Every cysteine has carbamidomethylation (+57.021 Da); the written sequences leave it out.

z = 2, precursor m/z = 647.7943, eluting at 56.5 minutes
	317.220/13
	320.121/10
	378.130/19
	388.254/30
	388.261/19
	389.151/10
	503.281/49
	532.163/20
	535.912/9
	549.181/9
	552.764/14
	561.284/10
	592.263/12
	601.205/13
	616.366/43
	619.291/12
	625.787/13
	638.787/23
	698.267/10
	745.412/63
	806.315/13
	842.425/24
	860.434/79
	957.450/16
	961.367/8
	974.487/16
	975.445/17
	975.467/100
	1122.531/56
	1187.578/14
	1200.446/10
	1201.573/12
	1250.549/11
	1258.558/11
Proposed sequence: GDFN(deam)DEIDAGIK
Confidence: 99%
Elemental formula: C55H83N13O23; Mass error: +1.2 ppm; Observed mass: 1293.574 Da; Order not shown by the fragments: G10-K12
Identified fragments:
317.220 y3 +GIK
388.254 y4 +A
503.281 y5 +D
616.366 y6 +I
745.412 y7 +E
860.434 y8 +D
975.467 y9 +N(deam)
1122.531 y10 +F
619.291 y11 2+ +D
320.121 b3 +GDF
842.425 y8-H2O
957.450 y9-H2O
552.764 y10-H2O 2+
532.163 b5-H2O
638.787 precursor-H2O 2+
378.130 int. DFN(deam)

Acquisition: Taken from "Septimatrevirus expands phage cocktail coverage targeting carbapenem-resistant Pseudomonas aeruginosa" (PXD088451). Septimatrevirus and Pbunavirus phages were isolated and characterized for host range against carbapenem-resistant Pseudomonas aeruginosa, cytotoxicity and cocktail stability. Proteomics was used to characterize a purified phage preparation (virion proteins); a single run is deposited. Proteins were subjected to digestion with trypsin. Mass spectrometer used: timsTOF HT.